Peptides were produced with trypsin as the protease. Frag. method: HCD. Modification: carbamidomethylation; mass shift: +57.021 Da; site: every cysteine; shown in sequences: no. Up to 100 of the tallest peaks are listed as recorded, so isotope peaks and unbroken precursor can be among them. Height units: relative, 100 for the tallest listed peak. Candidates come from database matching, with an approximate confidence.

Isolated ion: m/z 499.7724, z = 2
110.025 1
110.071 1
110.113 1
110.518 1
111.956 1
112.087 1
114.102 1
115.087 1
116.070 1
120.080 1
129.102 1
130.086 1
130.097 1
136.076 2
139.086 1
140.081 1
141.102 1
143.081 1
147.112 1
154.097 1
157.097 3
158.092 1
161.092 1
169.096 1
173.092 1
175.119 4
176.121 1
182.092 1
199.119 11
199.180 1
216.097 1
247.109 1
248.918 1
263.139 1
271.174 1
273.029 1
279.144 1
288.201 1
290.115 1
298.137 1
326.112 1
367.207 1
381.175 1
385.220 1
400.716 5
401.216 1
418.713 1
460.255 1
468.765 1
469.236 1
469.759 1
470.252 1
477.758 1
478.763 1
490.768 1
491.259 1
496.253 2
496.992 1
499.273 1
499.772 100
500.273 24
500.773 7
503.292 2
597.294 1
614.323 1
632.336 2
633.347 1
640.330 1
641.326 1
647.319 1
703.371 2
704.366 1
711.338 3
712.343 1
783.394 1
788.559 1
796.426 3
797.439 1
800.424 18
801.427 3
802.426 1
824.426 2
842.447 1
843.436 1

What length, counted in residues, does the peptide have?
Length: 8 residues.

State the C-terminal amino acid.
Arginine, written R.

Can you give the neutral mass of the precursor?
With 1.00728 as the proton mass, (m/z − 1.00728) × 2 = 997.530 Da.

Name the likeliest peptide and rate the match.
#1 [+42.0106]-RPAETNLR [high]

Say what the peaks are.
175.119,y(1)
288.201,y(2)
503.292,y(4)
632.336,y(5)
703.371,y(6)
800.424,y(7)
400.716,y(7)²⁺
199.119,b(1)
367.207,b(3)
496.253,b(4)
597.294,b(5)
711.338,b(6)
824.426,b(7)
158.092,y(1)-NH3
271.174,y(2)-NH3
385.220,y(3)-NH3
614.323,y(5)-H2O
783.394,y(7)-NH3
279.144,b(2)-NH3
796.426,a(7)
490.768,precursor-H2O²⁺
491.259,precursor-NH3²⁺
499.772,precursor²⁺
141.102,internal PA-CO
169.096,internal PA
216.097,internal TN
298.137,internal PAE
112.087,imm(R-NH3)
176.121,y(1)+i
401.216,y(7)²⁺+i
500.273,precursor²⁺+i
500.773,precursor²⁺+2i
712.343,b(6)+i
801.427,y(7)+i
802.426,y(7)+2i

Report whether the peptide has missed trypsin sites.
Missed cleavages: none.

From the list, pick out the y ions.
y1, y2, y4, y5, y6 and y7.